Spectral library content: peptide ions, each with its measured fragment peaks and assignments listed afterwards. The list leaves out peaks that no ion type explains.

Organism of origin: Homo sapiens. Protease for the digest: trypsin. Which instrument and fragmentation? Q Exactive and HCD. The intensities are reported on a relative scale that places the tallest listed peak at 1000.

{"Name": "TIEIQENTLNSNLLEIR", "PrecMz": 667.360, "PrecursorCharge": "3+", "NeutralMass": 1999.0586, "peaks": {"101.071": [91, "imm Q"], "158.093": [26, "y1-NH3"], "175.119": [136, "y1"], "187.144": [1000, "a2"], "197.129": [78, "b2-H2O"], "202.083": [77, "int. NS"], "215.139": [433, "b2"], "242.150": [59, "int. IQ"], "243.133": [44, "int. IE"], "258.108": [41, "int. QE"], "288.204": [195, "y2"], "344.182": [225, "b3"], "353.183": [61, "int. EIQ-H2O"], "371.194": [59, "int. EIQ"], "417.248": [166, "y3"], "457.266": [37, "b4"], "530.331": [227, "y4"], "643.416": [132, "y5"], "757.458": [94, "y6"], "844.495": [135, "y7"], "911.440": [51, "b8-H2O"], "929.460": [26, "b8"], "941.504": [72, "y8-NH3"], "958.531": [385, "y8"]}}
ID confidence: 99%

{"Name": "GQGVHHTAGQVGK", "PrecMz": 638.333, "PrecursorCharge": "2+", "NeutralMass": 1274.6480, "peaks": {"101.071": [150, "imm Q"], "110.071": [963, "imm H"], "129.066": [136, "int. AG"], "129.102": [603, "y1-H2O"], "130.086": [234, "y1-NH3"], "147.113": [372, "y1"], "169.060": [168, "b2-NH3"], "186.087": [352, "b2"], "186.124": [264, "y2-H2O"], "187.108": [109, "y2-NH3"], "204.134": [1000, "y2"], "243.109": [370, "b3"], "275.125": [122, "int. HH"], "303.203": [396, "y3"], "451.239": [113, "a5"], "467.747": [186, "y9++"], "479.237": [262, "b5"], "487.232": [226, "b10++"], "488.286": [99, "y5"], "616.293": [149, "b6"], "660.374": [198, "y7"], "788.378": [118, "b8"], "797.426": [332, "y8"], "934.486": [206, "y9"], "973.462": [260, "b10"]}}
ID confidence: 99%

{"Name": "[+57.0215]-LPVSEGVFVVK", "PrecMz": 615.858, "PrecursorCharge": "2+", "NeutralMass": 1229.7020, "peaks": {"120.081": [717, "imm F"], "129.102": [147, "y1-H2O"], "130.087": [73, "y1-NH3"], "143.118": [1000, "a1"], "147.113": [99, "y1"], "169.134": [224, "int. PV-CO"], "197.129": [108, "int. PV"], "246.181": [59, "y2"], "268.165": [44, "b2"], "530.808": [86, "y10++"], "648.405": [53, "y6"], "864.482": [230, "y8"], "963.552": [89, "y9"], "1060.610": [153, "y10"]}}
ID confidence: 85%